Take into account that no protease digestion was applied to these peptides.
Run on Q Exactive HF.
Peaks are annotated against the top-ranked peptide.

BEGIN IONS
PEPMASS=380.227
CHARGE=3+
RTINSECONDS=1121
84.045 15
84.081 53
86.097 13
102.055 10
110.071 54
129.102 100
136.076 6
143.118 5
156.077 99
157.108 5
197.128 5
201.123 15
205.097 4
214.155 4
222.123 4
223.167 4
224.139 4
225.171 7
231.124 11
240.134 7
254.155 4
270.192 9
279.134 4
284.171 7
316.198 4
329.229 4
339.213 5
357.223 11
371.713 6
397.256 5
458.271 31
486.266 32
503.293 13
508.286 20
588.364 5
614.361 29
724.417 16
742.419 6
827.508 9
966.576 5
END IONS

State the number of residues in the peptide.
The peptide has 9 residues.

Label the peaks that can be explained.
immonium E-H2O = 84.045 | immonium K-NH3 = 84.081 | immonium L/I = 86.097 | immonium E = 102.055 | immonium H = 110.071 | y1 = 156.077 | internal-LS = 201.123 | b2 = 270.192 | y2 = 284.171 | a3 = 329.229 | b3-H2O = 339.213 | b3 = 357.223 | b6^2 = 371.713 | y3 = 397.256 | a4 = 458.271 | b4 = 486.266 | y4-NH3 = 508.286 | b5 = 614.361 | b6 = 742.419 | b8-NH3 = 966.576

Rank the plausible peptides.
  RLSEKQLKH (99%)